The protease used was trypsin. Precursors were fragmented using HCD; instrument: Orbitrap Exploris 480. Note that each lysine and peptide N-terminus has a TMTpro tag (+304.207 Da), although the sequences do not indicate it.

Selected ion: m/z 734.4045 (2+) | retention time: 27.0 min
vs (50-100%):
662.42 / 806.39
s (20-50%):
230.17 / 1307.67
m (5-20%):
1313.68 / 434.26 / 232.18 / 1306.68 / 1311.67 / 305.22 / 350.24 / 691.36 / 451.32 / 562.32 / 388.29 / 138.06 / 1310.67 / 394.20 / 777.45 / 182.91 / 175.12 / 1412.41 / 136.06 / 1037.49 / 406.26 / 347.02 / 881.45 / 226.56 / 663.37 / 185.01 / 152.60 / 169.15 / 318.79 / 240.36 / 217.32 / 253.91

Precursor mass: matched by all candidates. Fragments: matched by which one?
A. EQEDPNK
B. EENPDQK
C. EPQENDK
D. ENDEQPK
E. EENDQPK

Option A.

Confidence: 95%
Explained peaks: 662.42 y3 | 806.39 b4 | 434.26 b1 | 305.22 whole tag | 691.36 b3 | 451.32 y1 | 562.32 b2 | 777.45 y4 | 406.26 a1 | 663.37 a3